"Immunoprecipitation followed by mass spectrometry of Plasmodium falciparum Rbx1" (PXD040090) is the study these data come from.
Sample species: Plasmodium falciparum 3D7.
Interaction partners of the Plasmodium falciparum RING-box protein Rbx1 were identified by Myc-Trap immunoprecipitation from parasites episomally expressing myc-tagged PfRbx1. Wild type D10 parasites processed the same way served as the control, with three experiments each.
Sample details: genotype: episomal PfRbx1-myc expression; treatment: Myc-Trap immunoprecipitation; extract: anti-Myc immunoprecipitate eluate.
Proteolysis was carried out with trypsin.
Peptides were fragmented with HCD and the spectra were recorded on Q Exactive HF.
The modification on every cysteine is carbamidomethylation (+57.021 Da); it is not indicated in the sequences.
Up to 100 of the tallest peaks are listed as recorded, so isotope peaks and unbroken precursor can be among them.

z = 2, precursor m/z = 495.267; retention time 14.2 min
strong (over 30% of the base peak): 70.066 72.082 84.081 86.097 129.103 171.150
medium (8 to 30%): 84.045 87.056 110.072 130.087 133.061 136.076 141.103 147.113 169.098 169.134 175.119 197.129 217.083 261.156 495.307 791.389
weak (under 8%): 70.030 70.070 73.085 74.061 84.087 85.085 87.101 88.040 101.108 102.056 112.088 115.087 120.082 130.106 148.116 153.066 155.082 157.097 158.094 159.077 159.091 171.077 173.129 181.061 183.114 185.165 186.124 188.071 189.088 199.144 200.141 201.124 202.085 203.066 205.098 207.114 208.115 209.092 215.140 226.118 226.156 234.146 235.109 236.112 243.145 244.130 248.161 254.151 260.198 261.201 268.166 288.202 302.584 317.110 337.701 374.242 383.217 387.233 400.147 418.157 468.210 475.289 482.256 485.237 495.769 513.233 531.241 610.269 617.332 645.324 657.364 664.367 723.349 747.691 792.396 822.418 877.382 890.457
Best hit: VVGGSDTLNK (confident, 99%)
Modifications: none; Intensity explained: 50%; Bond coverage: 6 of 9; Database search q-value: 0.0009; Source protein: Peptidyl-prolyl cis-trans isomerase (PF3D7_0930600.1, Q8I2K8); Location: 487-496; Protein's organism: Plasmodium falciparum; Measured neutral mass: 988.519 Da; Residues the ladder does not order: G3-D6
What each peak is: 72.082 V immonium, 73.085 V immonium 13C, 74.061 T immonium, 84.081 K-NH3 immonium, 85.085 K-NH3 immonium 13C, 86.097 L/I immonium, 87.056 N immonium, 87.101 L/I immonium 13C, 88.040 D immonium, 101.108 K immonium, 129.103 y1-H2O+, 130.087 y1-NH3+, 130.106 y1-H2O+ 13C, 147.113 y1+, 148.116 y1+ 13C, 171.150 a2+, 199.144 b2+, 243.145 y2-H2O+, 244.130 y2-NH3+, 261.156 y2+, 317.110 int. GGSD, 374.242 y3+, 475.289 y4+, 791.389 y8+, 792.396 y8+ 13C, 890.457 y9+